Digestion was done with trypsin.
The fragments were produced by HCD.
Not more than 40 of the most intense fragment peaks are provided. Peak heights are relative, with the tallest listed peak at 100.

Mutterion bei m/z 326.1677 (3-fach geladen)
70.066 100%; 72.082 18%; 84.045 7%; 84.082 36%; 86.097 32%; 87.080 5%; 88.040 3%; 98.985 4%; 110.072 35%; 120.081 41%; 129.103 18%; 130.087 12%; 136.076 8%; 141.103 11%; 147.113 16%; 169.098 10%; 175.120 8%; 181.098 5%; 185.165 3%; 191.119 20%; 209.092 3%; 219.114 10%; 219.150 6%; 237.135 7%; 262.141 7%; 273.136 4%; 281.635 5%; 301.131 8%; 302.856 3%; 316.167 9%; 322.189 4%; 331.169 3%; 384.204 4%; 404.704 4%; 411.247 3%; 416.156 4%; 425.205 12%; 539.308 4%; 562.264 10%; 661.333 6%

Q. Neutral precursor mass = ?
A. Using (m/z − 1.00728) × 3, the mass is 975.481 Da.

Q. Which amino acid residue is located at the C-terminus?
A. Residue: lysine (K).

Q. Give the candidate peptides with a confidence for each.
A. PAFVHYDK
Chance of being right: 99%
Other candidates: none close

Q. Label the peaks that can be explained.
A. 147.11 (y_1), 262.14 (y_2), 425.21 (y_3), 562.26 (y_4), 281.64 (y_4^2), 661.33 (y_5), 331.17 (y_5^2), 404.70 (y_6^2), 169.10 (b_2), 316.17 (b_3), 129.10 (y_1-18), 130.09 (y_1-17), 141.10 (a_2), 191.12 (int. AF-28), 219.11 (int. AF), 237.14 (int. VH), 273.14 (int. HY-28), 301.13 (int. HY), 384.20 (int. FVH), 416.16 (int. HYD), 70.07 (imm. P), 72.08 (imm. V), 84.08 (imm. K-17), 88.04 (imm. D), 110.07 (imm. H), 120.08 (imm. F), 136.08 (imm. Y)

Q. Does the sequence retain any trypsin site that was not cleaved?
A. Missed sites: 0.

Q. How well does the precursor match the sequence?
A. Against the calculated m/z of 326.1677, the error is -0.1 ppm.

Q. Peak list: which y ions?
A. y1, y2, y3, y4, y5 and y6.

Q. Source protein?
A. Proline-, glutamic acid- and leucine-rich protein 1 (PELP1, Q8IZL8), residues 763 to 770.